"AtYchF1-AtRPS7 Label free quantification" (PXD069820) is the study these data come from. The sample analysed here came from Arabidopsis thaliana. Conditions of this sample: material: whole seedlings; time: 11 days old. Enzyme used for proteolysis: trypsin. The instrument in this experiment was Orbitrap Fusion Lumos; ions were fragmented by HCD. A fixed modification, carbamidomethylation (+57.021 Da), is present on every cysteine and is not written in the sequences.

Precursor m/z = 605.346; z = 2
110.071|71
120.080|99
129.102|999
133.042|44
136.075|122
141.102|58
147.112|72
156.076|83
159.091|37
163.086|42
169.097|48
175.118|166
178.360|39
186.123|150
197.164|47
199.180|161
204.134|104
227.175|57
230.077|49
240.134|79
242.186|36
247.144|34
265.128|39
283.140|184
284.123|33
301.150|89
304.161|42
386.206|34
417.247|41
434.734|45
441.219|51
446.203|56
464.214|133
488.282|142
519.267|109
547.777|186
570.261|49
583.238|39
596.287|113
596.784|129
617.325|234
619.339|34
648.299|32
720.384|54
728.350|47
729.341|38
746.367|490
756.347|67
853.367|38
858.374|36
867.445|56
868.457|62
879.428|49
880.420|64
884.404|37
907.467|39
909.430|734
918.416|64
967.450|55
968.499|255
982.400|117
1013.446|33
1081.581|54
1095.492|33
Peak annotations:
ion	m/z
y1 +K	147.112
y2 +G	204.134
y7	619.339
y8 +T	720.384
y9 +F	867.445
y10 +T	968.499
y11 +I	1081.581
b2 +KI	242.186
y1-H2O	129.102
y2-H2O	186.123
Imm-F	120.080
Suggested sequence: KITFTGSTAVGK
Probability: 0.90
Modified residues: none
Formula: C54H92N14O17
Matched intensity: 28%
Bond coverage: 7 of 11
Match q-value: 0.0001
Measured neutral mass: 1208.677 Da